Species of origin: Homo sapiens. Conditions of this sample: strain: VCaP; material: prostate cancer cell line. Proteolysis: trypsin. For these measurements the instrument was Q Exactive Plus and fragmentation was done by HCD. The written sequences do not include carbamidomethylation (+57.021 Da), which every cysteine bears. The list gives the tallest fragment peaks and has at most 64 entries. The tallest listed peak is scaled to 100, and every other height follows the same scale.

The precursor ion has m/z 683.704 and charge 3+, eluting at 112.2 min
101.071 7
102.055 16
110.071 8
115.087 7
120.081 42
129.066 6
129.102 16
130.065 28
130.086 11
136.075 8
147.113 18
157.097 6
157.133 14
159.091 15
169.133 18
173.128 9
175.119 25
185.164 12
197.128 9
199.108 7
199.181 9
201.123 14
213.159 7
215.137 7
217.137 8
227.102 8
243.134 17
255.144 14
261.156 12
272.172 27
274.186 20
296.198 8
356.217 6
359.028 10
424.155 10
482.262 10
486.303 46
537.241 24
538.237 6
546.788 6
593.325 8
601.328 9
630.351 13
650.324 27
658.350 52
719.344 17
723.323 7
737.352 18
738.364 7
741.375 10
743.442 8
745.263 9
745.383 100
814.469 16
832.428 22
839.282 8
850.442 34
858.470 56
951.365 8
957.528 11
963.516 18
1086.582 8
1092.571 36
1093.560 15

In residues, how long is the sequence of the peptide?
The peptide is 19 residues long.

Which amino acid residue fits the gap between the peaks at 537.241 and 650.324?
Observed difference: 113.083. Matching residue: leucine or isoleucine (L/I). Residue mass: 113.084.

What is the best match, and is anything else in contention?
{"DGHNLISLLEVLSGDTLPR": "near certain"}

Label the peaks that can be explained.
mz,ion
102.055,imm(E)
110.071,imm(H)
173.128,internal IS-CO
175.119,y_1+
185.164,internal VL-CO
197.128,internal TL-H2O
201.123,internal IS
213.159,internal VL
215.137,internal TL
243.134,internal LE
255.144,y_2-NH3+
272.172,y_2+
356.217,internal LLE
424.155,b_4+
482.262,b_9++
486.303,y_4+
537.241,b_5+
546.788,b_10++
601.328,y_5+
650.324,b_6+
658.350,y_6+
719.344,b_7-H2O+
737.352,b_7+
745.383,y_7+
832.428,b_8-H2O+
850.442,b_8+
858.470,y_8+
957.528,y_9+
963.516,b_9+
1086.582,y_10+
1092.571,b_10+

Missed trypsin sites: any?
None were missed.

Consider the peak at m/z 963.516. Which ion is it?
The signal at m/z 963.516 corresponds to b_9+, namely the first 9 residues (DGHNLISLL), charge 1+.

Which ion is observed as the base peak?
The peak at m/z 745.383 belongs to y_7+, i.e. the last 7 residues (SGDTLPR), charge 1+.